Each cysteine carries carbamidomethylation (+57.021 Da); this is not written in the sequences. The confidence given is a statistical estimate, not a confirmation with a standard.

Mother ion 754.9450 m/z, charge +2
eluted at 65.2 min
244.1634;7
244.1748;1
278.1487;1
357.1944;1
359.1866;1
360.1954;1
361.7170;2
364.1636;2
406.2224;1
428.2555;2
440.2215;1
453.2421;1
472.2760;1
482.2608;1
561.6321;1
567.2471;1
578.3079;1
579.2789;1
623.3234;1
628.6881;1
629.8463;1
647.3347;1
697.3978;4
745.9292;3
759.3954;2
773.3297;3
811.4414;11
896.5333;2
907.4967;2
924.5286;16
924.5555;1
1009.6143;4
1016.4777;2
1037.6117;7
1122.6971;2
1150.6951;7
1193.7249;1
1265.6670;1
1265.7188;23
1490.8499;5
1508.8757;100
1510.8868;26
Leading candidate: GRELLQNLILDPK (high, 99%)
PTMs: none | Elemental formula: C67H117N19O20 | Precursor error: +2.1 ppm | Bonds covered: 6 of 12 | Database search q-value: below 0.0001 | Residues whose order the peaks leave open: G1-Q6, P12-K13
Peak labels:
1508.8757: p
1265.7188: b11
924.5286: b8
811.4414: b7
244.1634: y2
1037.6117: b9
1150.6951: b10
697.3978: b6
1009.6143: a9
745.9292: p-18^2+
1122.6971: a10
907.4967: b8-17
896.5333: a8
472.2760: y4
406.2224: b7^2+
359.1866: y3

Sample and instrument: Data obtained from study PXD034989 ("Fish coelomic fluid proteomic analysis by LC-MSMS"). Proteins were subjected to digestion with trypsin. The mass spectrometer was timsTOF Pro.